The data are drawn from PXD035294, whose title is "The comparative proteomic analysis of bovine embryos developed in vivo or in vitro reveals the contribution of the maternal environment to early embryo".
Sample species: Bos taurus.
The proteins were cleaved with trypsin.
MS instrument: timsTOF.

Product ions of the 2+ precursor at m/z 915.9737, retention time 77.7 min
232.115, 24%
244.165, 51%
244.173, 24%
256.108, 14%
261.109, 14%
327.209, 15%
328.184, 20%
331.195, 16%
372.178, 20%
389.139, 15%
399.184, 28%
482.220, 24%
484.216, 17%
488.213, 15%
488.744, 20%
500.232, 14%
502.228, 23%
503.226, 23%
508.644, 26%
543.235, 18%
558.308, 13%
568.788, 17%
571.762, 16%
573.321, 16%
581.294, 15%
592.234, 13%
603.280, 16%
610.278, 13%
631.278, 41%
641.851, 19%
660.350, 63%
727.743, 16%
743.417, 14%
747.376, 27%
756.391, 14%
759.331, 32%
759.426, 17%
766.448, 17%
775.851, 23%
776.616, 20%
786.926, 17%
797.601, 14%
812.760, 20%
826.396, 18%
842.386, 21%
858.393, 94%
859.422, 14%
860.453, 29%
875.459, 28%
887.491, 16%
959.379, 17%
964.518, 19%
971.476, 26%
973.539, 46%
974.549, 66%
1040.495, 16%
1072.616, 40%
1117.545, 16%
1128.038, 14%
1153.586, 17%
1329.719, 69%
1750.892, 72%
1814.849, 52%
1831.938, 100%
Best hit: MQLEEQVLTVSSEIPK - very strong, 98%
Chemical formula: C79H135N19O28S
Error: -6.3 ppm
Share of listed intensity explained: 38%
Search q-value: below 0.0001
Taxon: Bos taurus
Residues whose order the peaks leave open: M1-E4, S12-I14, P15-K16
Matched peaks:
232.12  a2
244.17  y2
484.22  b4-H2O
500.23  int(QLEE)
502.23  b4
573.32  y5
603.28  a5
631.28  b5
660.35  y6
759.33  b6
759.43  y7
858.39  b7
860.45  y8
971.48  b8
973.54  y9
1072.62  y10
1153.59  b10-H2O
1329.72  y12